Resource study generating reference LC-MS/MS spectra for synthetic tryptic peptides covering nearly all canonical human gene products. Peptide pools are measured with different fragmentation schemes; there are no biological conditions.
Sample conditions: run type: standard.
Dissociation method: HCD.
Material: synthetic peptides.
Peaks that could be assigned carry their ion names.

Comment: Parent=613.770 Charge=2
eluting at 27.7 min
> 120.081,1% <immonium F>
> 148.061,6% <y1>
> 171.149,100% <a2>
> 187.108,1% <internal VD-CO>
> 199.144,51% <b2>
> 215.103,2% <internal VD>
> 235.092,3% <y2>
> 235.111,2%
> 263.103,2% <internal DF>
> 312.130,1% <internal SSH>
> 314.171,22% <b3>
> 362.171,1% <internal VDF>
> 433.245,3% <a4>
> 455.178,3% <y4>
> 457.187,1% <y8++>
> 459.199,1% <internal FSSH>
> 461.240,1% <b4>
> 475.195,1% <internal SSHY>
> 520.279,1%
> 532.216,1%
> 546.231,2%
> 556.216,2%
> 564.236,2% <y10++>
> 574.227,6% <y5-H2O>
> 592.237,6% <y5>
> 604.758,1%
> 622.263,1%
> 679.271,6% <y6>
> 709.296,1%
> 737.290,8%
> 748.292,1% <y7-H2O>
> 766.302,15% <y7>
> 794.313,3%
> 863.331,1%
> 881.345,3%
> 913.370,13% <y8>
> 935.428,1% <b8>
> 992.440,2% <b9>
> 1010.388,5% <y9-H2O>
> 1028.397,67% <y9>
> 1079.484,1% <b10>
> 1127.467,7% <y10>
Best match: VVDFSSHYGSE
Confidence: 99%
Elemental formula: C54H75N13O20 | Monoisotopic mass: 1225.5251 Da | Matched intensity: 93% | Backbone bonds with an ion: 10 of 10